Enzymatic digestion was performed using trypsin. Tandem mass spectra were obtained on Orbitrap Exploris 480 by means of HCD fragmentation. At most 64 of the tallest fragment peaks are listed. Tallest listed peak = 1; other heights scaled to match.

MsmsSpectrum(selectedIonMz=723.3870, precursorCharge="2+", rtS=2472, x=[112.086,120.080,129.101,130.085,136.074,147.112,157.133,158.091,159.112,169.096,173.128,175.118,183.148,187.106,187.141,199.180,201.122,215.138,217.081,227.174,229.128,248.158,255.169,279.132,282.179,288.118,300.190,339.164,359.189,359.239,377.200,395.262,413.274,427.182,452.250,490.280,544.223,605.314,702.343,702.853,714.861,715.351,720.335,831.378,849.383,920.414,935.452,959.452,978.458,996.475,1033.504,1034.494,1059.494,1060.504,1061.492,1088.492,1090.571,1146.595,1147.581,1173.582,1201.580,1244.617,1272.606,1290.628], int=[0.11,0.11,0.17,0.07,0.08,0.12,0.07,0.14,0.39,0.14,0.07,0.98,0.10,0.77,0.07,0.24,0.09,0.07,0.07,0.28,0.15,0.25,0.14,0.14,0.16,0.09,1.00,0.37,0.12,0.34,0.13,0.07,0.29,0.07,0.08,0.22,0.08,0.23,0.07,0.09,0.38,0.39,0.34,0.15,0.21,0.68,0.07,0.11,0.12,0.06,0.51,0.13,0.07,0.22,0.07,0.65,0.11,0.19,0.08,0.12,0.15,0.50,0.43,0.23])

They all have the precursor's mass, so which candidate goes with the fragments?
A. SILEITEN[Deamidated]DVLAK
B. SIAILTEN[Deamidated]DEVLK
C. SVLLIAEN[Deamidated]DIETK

Answer: C

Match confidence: very high, 99%
Marked peaks: 300.190 [b(3)+] | 187.106 [b(2)+] | 920.414 [y(8)+] | 1033.504 [y(9)+] | 159.112 [a(2)+] | 714.861 [prec-NH3++] | 720.335 [y(6)+] | 413.274 [b(4)+] | 227.174 [int. LL] | 248.158 [y(2)+] | 199.180 [int. LL-CO] | 605.314 [y(5)+] | 490.280 [y(4)+] | 849.383 [y(7)+] | 1146.595 [y(10)+] | 129.101 [y(1)-H2O+] | 282.179 [b(3)-H2O+] | 831.378 [y(7)-H2O+] | 169.096 [b(2)-H2O+] | 377.200 [y(3)+] | 147.112 [y(1)+] | 359.189 [y(3)-H2O+] | 395.262 [b(4)-H2O+] | 130.085 [y(1)-NH3+]